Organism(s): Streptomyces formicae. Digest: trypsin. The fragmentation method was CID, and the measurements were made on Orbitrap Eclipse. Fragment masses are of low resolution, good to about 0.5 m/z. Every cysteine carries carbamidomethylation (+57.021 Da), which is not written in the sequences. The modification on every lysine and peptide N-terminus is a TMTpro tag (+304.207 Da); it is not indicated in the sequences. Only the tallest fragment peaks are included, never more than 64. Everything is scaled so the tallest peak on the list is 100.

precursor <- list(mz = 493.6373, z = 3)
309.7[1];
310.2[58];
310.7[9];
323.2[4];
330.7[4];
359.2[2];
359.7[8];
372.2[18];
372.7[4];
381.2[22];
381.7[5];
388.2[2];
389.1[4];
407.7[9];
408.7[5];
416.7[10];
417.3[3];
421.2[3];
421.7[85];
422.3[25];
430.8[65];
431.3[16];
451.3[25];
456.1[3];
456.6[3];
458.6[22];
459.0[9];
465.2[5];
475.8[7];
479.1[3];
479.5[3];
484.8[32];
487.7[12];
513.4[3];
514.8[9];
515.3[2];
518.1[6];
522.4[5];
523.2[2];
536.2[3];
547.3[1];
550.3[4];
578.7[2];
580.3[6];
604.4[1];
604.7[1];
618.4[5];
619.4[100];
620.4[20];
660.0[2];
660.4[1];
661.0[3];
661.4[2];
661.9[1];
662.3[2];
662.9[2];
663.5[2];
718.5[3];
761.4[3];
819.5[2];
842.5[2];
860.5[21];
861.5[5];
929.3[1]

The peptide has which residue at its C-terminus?
Lysine (K)

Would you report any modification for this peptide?
No reportable modification.

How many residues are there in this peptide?
Its length is 8 residues.

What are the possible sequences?
AHFTVPAK
P(correct): 0.99

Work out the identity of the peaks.
m/z 619.4: y3
m/z 421.7: b5-H2O 2+
m/z 430.8: b5 2+
m/z 310.2: y3 2+
m/z 451.3: y1
m/z 381.2: b4 2+
m/z 860.5: b5
m/z 620.4: y3 iso1
m/z 372.2: b4-H2O 2+
m/z 487.7: p-H2O 3+
m/z 514.8: b7 2+
m/z 359.7: y4 2+
m/z 522.4: y2
m/z 861.5: b5 iso1
m/z 761.4: b4
m/z 513.4: b2
m/z 718.5: y4
m/z 479.5: b6 2+
m/z 842.5: b5-H2O
m/z 523.2: y2 iso1

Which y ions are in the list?
y1, y2, y3 and y4.

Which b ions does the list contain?
b2, b4, b5, b6 and b7.

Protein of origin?
PhoH-like protein (KY5_2658c, A0A291Q838), residues 17 to 24.

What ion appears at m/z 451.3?
m/z 451.3 = y1; the last residue (K), charge 1+.